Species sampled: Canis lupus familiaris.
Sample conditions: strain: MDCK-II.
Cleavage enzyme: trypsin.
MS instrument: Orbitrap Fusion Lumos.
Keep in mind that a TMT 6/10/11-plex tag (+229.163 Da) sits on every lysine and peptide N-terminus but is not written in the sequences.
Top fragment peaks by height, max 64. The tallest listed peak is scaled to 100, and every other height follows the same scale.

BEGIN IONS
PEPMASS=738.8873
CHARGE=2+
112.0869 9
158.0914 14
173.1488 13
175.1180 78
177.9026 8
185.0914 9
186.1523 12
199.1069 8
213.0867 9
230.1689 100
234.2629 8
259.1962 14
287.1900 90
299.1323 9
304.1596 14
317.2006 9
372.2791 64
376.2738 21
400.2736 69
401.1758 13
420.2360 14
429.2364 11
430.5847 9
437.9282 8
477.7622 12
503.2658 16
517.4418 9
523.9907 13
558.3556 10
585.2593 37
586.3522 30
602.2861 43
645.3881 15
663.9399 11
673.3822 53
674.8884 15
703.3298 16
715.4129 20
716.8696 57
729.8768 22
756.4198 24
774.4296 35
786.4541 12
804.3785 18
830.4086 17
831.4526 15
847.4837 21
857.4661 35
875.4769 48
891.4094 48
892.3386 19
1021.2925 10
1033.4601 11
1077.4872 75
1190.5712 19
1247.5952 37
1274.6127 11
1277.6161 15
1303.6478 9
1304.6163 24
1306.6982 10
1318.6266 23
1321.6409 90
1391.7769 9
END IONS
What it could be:
* GIWSTTPSNER (confidence 99%)
Modifications: only the fixed ones | Theoretical neutral mass: 1475.7571 Da | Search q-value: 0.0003 | From protein: 3'-5' RNA helicase YTHDC2 (YTHDC2, A0A8C0SAP7) | Protein positions: 1307-1317 | Species: Canis lupus | Order not shown by the fragments: P7-N9
Peak labels: cleaved tag at 230.1689, b1 at 287.1900, y1 at 175.1180, y9 at 1077.4872, b2 at 400.2736, a2 at 372.2791, b4 at 673.3822, b6 at 875.4769, y8 at 891.4094, y5 at 602.2861, y5-NH3 at 585.2593, b5 at 774.4296, b6-H2O at 857.4661, b3 at 586.3522, b5-H2O at 756.4198, p-H2O^2 at 729.8768, a6 at 847.4837, y10 at 1190.5712, y7 at 804.3785, y6 at 703.3298, a4 at 645.3881, y2 at 304.1596, a1 at 259.1962, y1-NH3 at 158.0914, y3-NH3 at 401.1758, a3 at 558.3556, int. PS at 185.0914, int. PSN at 299.1323, immonium R-NH3 at 112.0869, int. TP at 199.1069